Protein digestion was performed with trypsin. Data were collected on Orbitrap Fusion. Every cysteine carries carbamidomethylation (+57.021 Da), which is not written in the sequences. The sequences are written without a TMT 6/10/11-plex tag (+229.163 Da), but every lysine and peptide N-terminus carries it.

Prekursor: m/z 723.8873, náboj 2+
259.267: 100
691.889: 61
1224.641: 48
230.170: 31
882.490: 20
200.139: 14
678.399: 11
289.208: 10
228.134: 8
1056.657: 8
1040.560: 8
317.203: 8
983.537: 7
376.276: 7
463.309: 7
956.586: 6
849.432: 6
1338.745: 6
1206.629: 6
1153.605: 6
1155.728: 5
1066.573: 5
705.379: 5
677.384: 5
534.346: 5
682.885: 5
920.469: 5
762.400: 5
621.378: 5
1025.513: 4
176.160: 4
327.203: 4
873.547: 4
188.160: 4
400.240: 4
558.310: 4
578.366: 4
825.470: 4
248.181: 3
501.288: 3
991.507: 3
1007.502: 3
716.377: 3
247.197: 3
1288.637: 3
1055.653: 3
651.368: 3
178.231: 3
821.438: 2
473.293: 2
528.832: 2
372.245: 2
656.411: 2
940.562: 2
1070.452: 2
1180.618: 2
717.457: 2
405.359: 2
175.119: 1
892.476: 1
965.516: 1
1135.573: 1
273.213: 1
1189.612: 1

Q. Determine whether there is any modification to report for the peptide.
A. Yep: oxidation on M2.

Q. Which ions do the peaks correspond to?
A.
  376.276 y1 +K
  463.309 y2 +S
  534.346 y3 +A
  621.378 y4 +S
  678.399 y5 +G
  825.470 y6 +F
  882.490 y7 +G
  983.537 y8 +T
  317.203 b1 +S
  1066.573 y9-CH4SO
  400.240 b2-CH4SO
  501.288 b3-CH4SO
  558.310 b4-CH4SO
  705.379 b5-CH4SO
  762.400 b6-CH4SO
  849.432 b7-CH4SO
  920.469 b8-CH4SO
  1007.502 b9-CH4SO
  289.208 a1
  691.889 precursor-CH4SO++
  230.170 cleaved tag

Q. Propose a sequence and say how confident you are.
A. SM(ox)TGFGSASK
Reliability: 99%

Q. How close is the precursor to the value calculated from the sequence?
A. +0.7 ppm, based on a calculated m/z of 723.8868.